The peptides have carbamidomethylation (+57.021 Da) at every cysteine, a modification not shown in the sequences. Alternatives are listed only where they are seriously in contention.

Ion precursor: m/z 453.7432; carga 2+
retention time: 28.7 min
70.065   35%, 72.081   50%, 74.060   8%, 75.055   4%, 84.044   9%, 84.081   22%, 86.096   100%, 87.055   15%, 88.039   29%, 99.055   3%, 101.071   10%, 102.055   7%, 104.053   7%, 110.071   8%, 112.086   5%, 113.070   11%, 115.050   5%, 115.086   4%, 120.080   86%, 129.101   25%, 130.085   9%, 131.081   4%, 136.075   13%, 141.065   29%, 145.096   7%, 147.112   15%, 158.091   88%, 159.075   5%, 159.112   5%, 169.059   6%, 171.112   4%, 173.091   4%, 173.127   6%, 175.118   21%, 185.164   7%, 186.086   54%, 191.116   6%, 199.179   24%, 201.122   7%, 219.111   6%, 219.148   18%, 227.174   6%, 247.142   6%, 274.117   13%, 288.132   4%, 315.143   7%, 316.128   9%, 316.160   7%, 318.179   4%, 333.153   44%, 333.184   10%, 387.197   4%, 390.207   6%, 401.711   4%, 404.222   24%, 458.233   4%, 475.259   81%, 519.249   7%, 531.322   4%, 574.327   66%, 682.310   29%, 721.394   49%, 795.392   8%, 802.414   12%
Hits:
1. NAFVAAGTR, near certain, 99%
Elemental formula: C39H63N13O12
Precursor error: -0.1 ppm
Explained intensity: 61%
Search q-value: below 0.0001
Observed mass: 905.472 Da
Peak labels:
ion	m/z
y1	175.118
y3	333.184
y4	404.222
y5	475.259
y6	574.327
y7	721.394
b2	186.086
b3	333.153
y3-NH3	316.160
y4-NH3	387.197
y5-NH3	458.233
b2-NH3	169.059
b3-H2O	315.143
b3-NH3	316.128
a1	87.055
a2	158.091
int. GT-CO	131.081
int. GT-H2O	141.065
int. GT	159.075
int. VA	171.112
int. AF-CO	191.116
int. AF	219.111
int. FV-CO	219.148
int. FV	247.142
int. AFV	318.179
immonium V	72.081
immonium T	74.060
immonium R-NH3	112.086
immonium F	120.080

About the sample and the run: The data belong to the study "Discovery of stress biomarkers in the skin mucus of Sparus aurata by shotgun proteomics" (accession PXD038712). Organism: Sparus aurata. Digest: trypsin. Measurements were performed with Q Exactive as the instrument.